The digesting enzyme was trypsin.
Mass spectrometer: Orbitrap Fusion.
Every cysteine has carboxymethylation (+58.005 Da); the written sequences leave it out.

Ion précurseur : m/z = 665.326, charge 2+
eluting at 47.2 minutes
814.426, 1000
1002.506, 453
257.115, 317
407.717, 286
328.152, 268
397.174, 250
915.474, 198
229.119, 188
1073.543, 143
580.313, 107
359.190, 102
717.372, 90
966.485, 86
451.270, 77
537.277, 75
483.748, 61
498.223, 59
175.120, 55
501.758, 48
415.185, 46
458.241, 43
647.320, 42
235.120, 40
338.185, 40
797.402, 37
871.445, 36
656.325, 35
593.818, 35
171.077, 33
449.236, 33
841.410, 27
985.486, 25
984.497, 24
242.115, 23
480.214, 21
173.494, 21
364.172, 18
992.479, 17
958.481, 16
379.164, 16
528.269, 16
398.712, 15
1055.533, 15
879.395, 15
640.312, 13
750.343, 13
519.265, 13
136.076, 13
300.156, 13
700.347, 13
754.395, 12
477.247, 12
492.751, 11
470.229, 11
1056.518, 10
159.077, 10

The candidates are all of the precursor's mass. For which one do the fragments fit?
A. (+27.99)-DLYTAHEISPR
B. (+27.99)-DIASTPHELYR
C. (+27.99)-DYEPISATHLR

Option B.

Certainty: 85%
Fragment assignments: imm Y = 136.076 | int AS = 159.077 | y1 = 175.120 | a2 = 229.119 | int PH = 235.120 | b2 = 257.115 | a3 = 300.156 | b3 = 328.152 | y2 = 338.185 | y5(2+) = 359.190 | b4-H2O = 397.174 | y6-H2O(2+) = 398.712 | y6(2+) = 407.717 | b4 = 415.185 | y7-H2O(2+) = 449.236 | y3 = 451.270 | y7(2+) = 458.241 | int PHEL = 477.247 | y8-H2O(2+) = 492.751 | b5-H2O = 498.223 | y8(2+) = 501.758 | y9-H2O(2+) = 528.269 | y9(2+) = 537.277 | y4 = 580.313 | y10(2+) = 593.818 | int PHELY = 640.312 | p-H2O(2+) = 656.325 | y5-NH3 = 700.347 | y5 = 717.372 | b7 = 750.343 | y6-NH3 = 797.402 | y6 = 814.426 | b8 = 879.395 | y7 = 915.474 | y8-H2O = 984.497 | y8-NH3 = 985.486 | b9 = 992.479 | y8 = 1002.506 | y9-H2O = 1055.533 | y9-NH3 = 1056.518 | y9 = 1073.543